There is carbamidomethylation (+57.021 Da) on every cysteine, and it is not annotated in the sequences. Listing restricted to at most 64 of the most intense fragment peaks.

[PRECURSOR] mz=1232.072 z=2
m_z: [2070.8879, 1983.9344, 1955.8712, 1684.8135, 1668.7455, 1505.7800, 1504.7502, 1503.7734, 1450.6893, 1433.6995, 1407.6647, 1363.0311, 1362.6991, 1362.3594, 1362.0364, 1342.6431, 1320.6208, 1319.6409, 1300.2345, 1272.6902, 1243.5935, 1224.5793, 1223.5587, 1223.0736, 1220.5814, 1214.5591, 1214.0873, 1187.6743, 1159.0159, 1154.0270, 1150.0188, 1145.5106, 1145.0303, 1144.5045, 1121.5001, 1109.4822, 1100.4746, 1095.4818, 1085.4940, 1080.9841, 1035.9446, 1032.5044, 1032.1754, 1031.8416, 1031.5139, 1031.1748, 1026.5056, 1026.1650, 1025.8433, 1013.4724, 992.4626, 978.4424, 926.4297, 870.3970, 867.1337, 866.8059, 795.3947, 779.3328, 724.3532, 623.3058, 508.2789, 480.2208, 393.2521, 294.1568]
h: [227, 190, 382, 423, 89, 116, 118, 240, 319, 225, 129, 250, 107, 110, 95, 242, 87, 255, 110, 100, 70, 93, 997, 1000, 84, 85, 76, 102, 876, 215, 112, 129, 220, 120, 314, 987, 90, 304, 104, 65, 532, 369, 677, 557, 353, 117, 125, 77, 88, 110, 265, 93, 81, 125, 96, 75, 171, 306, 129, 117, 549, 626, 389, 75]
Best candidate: VGHGEPSDRADVVMSMATDDFVK (0.99)
Formula: C103H163N29O37S2 | Calculated monoisotopic mass: 2462.1206 Da | From protein: Hydroxysteroid dehydrogenase-like protein 2 (Hsdl2, Q2TPA8) | Location: 428-450 | Organism: Mus musculus | Observed mass: 2462.129 Da | Order not shown by the fragments: V1-G2, G4-E5, P6-D8, R9-D11
Ion assignments:
294.1568	b3
393.2521	y3
480.2208	b5
508.2789	y4
623.3058	y5
724.3532	y6
779.3328	b8
795.3947	y7
870.3970	b17 2+
926.4297	y8
978.4424	b19 2+
992.4626	y18 2+
1013.4724	y9
1035.9446	b20 2+
1085.4940	y20 2+
1100.4746	b21-H2O 2+
1109.4822	b21 2+
1121.5001	b11
1144.5045	y10
1145.0303	y21-H2O 2+
1145.5106	y21-NH3 2+
1150.0188	b22-H2O 2+
1154.0270	y21 2+
1159.0159	b22 2+
1220.5814	b12
1223.0736	parent-H2O 2+
1223.5587	parent-NH3 2+
1319.6409	b13
1342.6431	y12
1450.6893	b14
1668.7455	b16
1684.8135	y15
1955.8712	b19
1983.9344	y18
2070.8879	b20

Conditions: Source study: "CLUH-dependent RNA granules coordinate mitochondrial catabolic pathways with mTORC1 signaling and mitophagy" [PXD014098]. Organism(s): Mus musculus. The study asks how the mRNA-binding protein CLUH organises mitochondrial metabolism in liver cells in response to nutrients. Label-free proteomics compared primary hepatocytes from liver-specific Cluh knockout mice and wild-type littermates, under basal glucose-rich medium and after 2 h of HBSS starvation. The sample: material: primary hepatocytes; genotype: liver-specific Cluh knockout. Digest: trypsin. Instrument: Q Exactive; fragmentation: HCD.